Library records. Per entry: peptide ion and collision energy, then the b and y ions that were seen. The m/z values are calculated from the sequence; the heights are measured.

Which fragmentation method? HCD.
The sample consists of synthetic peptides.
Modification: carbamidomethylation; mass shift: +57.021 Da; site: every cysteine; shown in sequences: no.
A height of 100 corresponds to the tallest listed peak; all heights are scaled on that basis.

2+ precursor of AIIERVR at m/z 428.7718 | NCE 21
175.119 100 y1+
185.128 78 b2+
274.187 16 y2+
298.213 10 b3+
336.711 61 y5++
393.253 16 y6++
427.255 19 b4+
430.288 48 y3+
559.331 31 y4+
583.356 40 b5+
672.415 65 y5+
682.425 81 b6+

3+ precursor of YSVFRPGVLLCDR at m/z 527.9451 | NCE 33
175.119 11 y1+
251.103 9 b2+
290.146 1 y2+
450.177 8 y3+
465.247 2 y8++
543.298 4 y9++
563.261 8 y4+
616.832 36 y10++
666.366 66 y11++
676.345 5 y5+
709.882 100 y12++
906.483 3 b8+
929.487 12 y8+

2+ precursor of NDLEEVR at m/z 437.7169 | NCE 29
175.119 17 y1+
230.077 43 b2+
274.187 33 y2+
323.182 3 y5++
343.161 14 b3+
403.230 35 y3+
532.273 100 y4+
645.357 80 y5+
760.384 24 y6+

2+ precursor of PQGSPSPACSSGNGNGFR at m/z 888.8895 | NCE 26
175.119 8 y1+
226.119 49 b2+
283.140 14 b3+
370.172 88 b4+
379.209 4 y3+
550.273 4 y5+
554.257 35 b6+
612.265 14 y12++
704.307 47 y14++
721.338 6 y7+
722.347 16 b8+
747.823 8 y15++
776.334 39 y16++
808.370 6 y8+
840.363 24 y17++
882.377 8 b9+
895.402 22 y9+
1055.432 25 y10+
1223.522 71 y12+
1310.554 8 y13+
1407.607 100 y14+
1494.639 6 y15+
1551.661 31 y16+

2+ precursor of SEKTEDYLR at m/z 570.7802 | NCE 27
175.119 9 y1+
217.082 15 b2+
288.203 2 y2+
345.177 8 b3+
446.225 11 b4+
451.266 24 y3+
462.743 100 y7++
527.264 10 y8++
566.293 15 y4+
575.267 5 b5+
690.294 13 b6+
695.336 29 y5+
796.384 91 y6+
853.357 1 b7+
924.479 25 y7+
966.441 2 b8+

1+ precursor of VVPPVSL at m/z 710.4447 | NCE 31
219.134 10 y2+
296.197 39 b3+
318.202 4 y3+
393.250 10 b4+
415.255 100 y4+
492.318 6 b5+
579.350 3 b6+

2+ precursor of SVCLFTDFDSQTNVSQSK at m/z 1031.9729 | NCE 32
147.113 13 y1+
187.108 16 b2+
234.145 27 y2+
347.138 100 b3+
362.203 13 y3+
449.235 65 y4+
460.222 18 b4+
548.304 16 y5+
662.347 20 y6+
763.394 27 y7+
891.453 8 y8+
978.485 31 y9+
1093.512 22 y10+
1240.580 24 y11+
1355.607 25 y12+
1456.655 25 y13+
1603.724 26 y14+

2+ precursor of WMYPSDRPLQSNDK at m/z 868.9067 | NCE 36
147.113 11 y1+
262.140 10 y2+
318.127 61 b2+
376.183 5 y3+
463.215 10 y4+
481.190 6 b3+
628.815 41 y11++
710.347 27 y12++
801.410 17 y7+
957.511 24 y8+
1159.570 11 y10+
1256.623 100 y11+
1419.686 26 y12+